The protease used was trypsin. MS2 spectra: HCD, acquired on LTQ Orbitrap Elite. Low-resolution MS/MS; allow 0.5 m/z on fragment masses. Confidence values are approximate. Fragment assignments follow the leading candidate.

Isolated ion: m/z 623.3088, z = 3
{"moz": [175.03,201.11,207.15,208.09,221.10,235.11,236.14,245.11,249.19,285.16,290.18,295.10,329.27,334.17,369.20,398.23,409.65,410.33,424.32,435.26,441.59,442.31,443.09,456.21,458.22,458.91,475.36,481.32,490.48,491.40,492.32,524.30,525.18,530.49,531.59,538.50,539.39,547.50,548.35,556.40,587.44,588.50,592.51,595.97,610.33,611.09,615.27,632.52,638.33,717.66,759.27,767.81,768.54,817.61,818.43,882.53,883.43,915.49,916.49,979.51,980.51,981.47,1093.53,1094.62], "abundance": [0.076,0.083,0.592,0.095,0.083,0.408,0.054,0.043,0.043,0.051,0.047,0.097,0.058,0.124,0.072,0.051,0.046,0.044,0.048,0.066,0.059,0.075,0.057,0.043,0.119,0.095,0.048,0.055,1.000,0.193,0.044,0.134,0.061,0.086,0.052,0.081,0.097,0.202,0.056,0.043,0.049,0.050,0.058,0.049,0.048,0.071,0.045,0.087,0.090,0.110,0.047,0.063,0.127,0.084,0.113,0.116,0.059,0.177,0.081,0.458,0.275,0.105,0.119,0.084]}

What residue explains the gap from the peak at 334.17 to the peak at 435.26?
Observed 101.09, residue mass 101.05, matched to threonine (T).

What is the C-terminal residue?
R = arginine.

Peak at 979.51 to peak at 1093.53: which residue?
It works out to 114.02, which fits asparagine (N) (residue mass 114.04).

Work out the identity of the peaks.
175.03 y1
290.18 y2
524.30 y4
638.33 y5
979.51 y8
490.48 y8^2
1093.53 y9
547.50 y9^2
632.52 y11^2
717.66 y13^2
817.61 y15^2
235.11 b2
334.17 b3
435.26 b4
538.50 y9-H2O^2
587.44 b6-H2O
207.15 a2
882.53 y7 or y16-NH3^2
525.18 y4 M+1
980.51 y8 M+1
1094.62 y9 M+1

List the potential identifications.
SFVTGLGLNPPM[Oxidation]NPHDR - 99%

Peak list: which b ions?
b2, b3 and b4.

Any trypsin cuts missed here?
None.

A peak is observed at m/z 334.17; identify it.
mz=334.17; ion=b3; description=the first 3 residues (SFV), charge 1+